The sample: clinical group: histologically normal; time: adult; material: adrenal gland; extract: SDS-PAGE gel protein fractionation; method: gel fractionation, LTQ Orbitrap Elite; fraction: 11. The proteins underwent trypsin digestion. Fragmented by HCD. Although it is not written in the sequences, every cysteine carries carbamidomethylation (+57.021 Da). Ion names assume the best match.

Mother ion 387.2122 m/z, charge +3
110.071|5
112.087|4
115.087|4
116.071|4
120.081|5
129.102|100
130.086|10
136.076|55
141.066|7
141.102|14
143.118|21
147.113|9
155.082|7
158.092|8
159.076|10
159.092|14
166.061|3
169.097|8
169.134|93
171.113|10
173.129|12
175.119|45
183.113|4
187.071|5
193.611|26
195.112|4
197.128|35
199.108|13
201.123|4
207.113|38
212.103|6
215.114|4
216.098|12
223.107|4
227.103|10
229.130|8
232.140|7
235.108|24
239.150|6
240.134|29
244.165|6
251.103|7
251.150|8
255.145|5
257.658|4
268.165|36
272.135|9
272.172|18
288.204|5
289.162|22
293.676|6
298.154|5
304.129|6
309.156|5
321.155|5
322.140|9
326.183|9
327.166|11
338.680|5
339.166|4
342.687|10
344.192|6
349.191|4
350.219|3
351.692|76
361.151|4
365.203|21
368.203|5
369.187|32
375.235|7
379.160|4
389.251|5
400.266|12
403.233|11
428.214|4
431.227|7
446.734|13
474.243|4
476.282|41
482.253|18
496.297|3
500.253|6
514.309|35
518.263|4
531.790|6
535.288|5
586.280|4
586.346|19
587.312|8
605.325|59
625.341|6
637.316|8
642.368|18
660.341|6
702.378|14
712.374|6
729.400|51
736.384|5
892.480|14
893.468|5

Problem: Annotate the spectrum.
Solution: 112.087 immonium R-NH3, 136.076 immonium Y, 143.118 int VA-CO, 155.082 int PG, 158.092 y1-NH3, 169.134 a2, 171.113 int VA, 175.119 y1, 193.611 y4++, 197.128 b2, 207.113 int AY-CO, 212.103 int PGG, 215.114 y2-NH3, 216.098 int SQ, 223.107 int YS-CO, 232.140 y2, 235.108 int AY, 251.103 int YS, 257.658 y5++, 268.165 b3, 272.135 y3-NH3, 289.162 y3, 304.129 int AYS-H2O, 322.140 int AYS, 326.183 int SQK-H2O, 344.192 int SQK, 361.151 int YSQ-H2O, 365.203 y7++, 368.203 y4-H2O, 369.187 y4-NH3, 379.160 int YSQ, 403.233 a4, 431.227 b4, 446.734 y8++, 482.253 y9++, 500.253 b5-H2O, 514.309 y5, 518.263 b5, 531.790 y10++, 625.341 y6-NH3, 642.368 y6, 712.374 y7-NH3, 729.400 y7

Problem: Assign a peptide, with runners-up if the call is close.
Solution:
1. PVAYSQKPGGR | 99%

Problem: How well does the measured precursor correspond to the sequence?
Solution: The mass error is +0.2 ppm, as the calculated m/z is 387.2121.

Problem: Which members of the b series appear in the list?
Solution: b2, b3, b4 and b5.

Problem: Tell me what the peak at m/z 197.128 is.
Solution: The identity of the m/z 197.128 peak is b2: the first 2 residues (PV), charge 1+.